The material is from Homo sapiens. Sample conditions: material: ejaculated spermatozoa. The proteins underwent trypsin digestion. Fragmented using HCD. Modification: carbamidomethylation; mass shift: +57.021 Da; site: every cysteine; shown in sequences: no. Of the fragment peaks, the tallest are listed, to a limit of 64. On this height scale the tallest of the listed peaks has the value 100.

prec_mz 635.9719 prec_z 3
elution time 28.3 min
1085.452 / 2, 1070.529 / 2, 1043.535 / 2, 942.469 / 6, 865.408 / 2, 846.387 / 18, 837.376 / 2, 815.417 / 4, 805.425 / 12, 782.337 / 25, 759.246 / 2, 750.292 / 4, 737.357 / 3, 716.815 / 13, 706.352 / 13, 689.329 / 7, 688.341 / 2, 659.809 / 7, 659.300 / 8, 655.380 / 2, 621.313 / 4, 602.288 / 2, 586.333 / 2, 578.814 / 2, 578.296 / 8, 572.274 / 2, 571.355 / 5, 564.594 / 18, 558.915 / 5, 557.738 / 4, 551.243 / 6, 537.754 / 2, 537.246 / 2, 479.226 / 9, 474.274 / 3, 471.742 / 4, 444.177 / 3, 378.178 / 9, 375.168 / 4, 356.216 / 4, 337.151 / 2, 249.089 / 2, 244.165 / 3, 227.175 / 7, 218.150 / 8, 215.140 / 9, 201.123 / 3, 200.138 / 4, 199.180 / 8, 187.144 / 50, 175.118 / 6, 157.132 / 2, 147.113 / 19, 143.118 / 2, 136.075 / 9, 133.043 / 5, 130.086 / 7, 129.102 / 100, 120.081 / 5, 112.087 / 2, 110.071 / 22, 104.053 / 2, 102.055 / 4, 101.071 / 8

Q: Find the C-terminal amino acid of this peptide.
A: It is lysine (K).

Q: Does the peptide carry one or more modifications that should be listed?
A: The answer is no.

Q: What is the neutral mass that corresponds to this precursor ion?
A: Mass (neutral) 1904.894 Da, computed as (m/z − 1.00728) × 3.

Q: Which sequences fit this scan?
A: TLKMDCSGAHVQVTCAK
ID confidence: confident

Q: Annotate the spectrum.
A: Q immonium (101.071), M immonium (104.053), H immonium (110.071), y1-H2O (129.102), y1-NH3 (130.086), C(cam) immonium (133.043), y1 (147.113), a2 (187.144), y2-H2O (200.138), y2-NH3 (201.123), b2 (215.140), y2 (218.150), b6++ (375.168), y3 (378.178), y8++ (471.742), b4 (474.274), y4 (479.226), b10++ (551.243), y15+++ (564.594), b5-NH3 (572.274), y5 (578.296), y16+++ (602.288), y12++ (659.300), y6-H2O (688.341), y6-NH3 (689.329), y6 (706.352), y13++ (716.815), y14++ (782.337), y7 (805.425), y15-H2O++ (837.376), y15++ (846.387), y8 (942.469), y10 (1070.529)